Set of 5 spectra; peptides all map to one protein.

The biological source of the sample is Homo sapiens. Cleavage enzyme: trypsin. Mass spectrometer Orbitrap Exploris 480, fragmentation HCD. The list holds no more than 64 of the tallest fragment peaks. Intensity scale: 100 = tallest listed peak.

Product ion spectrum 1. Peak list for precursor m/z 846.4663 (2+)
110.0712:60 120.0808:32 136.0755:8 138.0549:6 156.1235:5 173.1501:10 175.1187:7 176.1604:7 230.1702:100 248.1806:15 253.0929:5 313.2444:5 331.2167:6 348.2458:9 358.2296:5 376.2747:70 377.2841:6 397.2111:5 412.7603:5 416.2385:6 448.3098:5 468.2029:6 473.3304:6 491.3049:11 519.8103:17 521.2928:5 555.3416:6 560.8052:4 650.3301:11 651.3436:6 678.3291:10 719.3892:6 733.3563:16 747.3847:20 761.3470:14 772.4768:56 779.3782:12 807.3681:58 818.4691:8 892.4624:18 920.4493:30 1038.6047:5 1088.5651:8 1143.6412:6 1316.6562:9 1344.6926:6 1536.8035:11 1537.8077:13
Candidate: (+229.16)-TW(+31.99)EEIPALDK(+229.16) [fairly confident, 90%]
Peak labels:
m/z 376.2747: y1
m/z 491.3049: y2
m/z 772.4768: y5
m/z 1143.6412: y8
m/z 331.2167: b1
m/z 678.3291: b3
m/z 807.3681: b4
m/z 920.4493: b5
m/z 1316.6562: b9
m/z 1344.6926: y9-NH3
m/z 521.2928: a2
m/z 650.3301: a3
m/z 779.3782: a4
m/z 892.4624: a5
m/z 230.1702: tag ion

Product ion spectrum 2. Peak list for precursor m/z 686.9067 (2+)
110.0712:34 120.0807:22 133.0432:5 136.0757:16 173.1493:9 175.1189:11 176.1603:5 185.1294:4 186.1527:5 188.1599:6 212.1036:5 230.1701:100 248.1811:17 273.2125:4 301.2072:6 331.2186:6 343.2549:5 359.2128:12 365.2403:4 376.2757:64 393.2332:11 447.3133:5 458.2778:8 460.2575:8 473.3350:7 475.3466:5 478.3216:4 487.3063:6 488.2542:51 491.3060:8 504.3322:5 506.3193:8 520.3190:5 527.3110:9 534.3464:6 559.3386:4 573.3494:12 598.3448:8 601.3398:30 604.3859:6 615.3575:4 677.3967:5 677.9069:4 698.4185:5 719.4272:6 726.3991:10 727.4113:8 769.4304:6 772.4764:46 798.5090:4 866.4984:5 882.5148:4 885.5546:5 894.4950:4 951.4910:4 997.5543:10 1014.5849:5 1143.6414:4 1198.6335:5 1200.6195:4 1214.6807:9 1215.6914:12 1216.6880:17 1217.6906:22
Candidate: (+229.16)-EEIPALDK(+229.16) [confident, 99%]
Peak labels:
m/z 376.2757: y1
m/z 491.3060: y2
m/z 604.3859: y3
m/z 772.4764: y5
m/z 885.5546: y6
m/z 359.2128: b1
m/z 488.2542: b2
m/z 601.3398: b3
m/z 769.4304: b5
m/z 882.5148: b6
m/z 331.2186: a1
m/z 460.2575: a2
m/z 573.3494: a3
m/z 677.9069: parent-H2O++
m/z 230.1701: tag ion

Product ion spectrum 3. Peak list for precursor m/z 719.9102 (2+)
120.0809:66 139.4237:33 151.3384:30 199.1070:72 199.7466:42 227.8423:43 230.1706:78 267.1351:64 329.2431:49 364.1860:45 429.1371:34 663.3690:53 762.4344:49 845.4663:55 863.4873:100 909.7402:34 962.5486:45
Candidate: (+229.16)-VNYGVTVLPTF [confident, 99%]
Peak labels:
m/z 267.1351: y2
m/z 364.1860: y3
m/z 329.2431: b1
m/z 663.3690: b4
m/z 762.4344: b5
m/z 863.4873: b6
m/z 962.5486: b7
m/z 845.4663: b6-H2O
m/z 199.1070: internal-PT
m/z 120.0809: immonium F
m/z 230.1706: tag ion

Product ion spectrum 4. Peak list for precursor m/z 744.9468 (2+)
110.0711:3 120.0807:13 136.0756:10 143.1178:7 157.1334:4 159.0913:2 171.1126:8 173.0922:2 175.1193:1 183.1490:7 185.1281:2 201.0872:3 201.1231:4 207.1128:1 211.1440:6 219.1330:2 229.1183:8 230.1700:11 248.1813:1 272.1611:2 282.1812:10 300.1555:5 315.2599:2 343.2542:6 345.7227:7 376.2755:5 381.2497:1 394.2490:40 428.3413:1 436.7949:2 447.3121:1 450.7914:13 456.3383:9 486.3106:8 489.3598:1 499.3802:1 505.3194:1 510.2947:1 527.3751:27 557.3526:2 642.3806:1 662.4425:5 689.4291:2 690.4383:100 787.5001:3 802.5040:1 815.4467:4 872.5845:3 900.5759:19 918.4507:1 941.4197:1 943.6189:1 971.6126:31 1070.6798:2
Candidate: (+229.16)-LIAYPIAVEALS [confident, 99%]
Peak labels:
m/z 219.1330: y2
m/z 343.2542: b1
m/z 456.3383: b2
m/z 527.3751: b3
m/z 690.4383: b4
m/z 900.5759: b6
m/z 971.6126: b7
m/z 1070.6798: b8
m/z 201.1231: y2-H2O
m/z 272.1611: y3-H2O
m/z 315.2599: a1
m/z 428.3413: a2
m/z 499.3802: a3
m/z 662.4425: a4
m/z 872.5845: a6
m/z 943.6189: a7
m/z 143.1178: internal-AV-CO
m/z 157.1334: internal-IA-CO
m/z 171.1126: internal-AV
m/z 173.0922: internal-EA-CO
m/z 183.1490: internal-PI-CO
m/z 185.1281: internal-IA
m/z 201.0872: internal-EA
m/z 211.1440: internal-PI
m/z 229.1183: internal-VE
m/z 282.1812: internal-PIA
m/z 300.1555: internal-AVE
m/z 381.2497: internal-PIAV
m/z 510.2947: internal-PIAVE
m/z 136.0756: immonium Y
m/z 230.1700: tag ion

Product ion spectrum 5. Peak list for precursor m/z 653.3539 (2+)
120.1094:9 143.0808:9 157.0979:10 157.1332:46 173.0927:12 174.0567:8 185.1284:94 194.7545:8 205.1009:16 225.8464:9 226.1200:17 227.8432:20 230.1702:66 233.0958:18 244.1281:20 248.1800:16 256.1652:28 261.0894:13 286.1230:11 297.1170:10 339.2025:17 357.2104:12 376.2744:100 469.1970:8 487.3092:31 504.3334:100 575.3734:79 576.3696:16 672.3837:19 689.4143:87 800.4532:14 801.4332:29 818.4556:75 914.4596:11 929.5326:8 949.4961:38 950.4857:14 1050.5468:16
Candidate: IAATMENAQK(+229.16) [confident, 99%]
Peak labels:
m/z 376.2744: y1
m/z 504.3334: y2
m/z 575.3734: y3
m/z 689.4143: y4
m/z 818.4556: y5
m/z 949.4961: y6
m/z 1050.5468: y7
m/z 185.1284: b2
m/z 256.1652: b3
m/z 357.2104: b4
m/z 487.3092: y2-NH3
m/z 672.3837: y4-NH3
m/z 800.4532: y5-H2O
m/z 801.4332: y5-NH3
m/z 339.2025: b4-H2O
m/z 157.1332: a2
m/z 143.0808: internal-AA
m/z 173.0927: internal-AT
m/z 205.1009: internal-TM-CO
m/z 226.1200: internal-AAT-H2O
m/z 233.0958: internal-TM
m/z 244.1281: internal-AAT
m/z 261.0894: internal-ME
m/z 230.1702: tag ion

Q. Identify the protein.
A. Maltose/maltodextrin-binding periplasmic protein (malE, P0AEX9, Escherichia coli).

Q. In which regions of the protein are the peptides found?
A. LIAYPIAVEALS (129-140), TWEEIPALDK (154-163), EEIPALDK (156-163), VNYGVTVLPTF (266-276), IAATMENAQK (343-352).

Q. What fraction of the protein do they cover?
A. 43/396 residues (11%).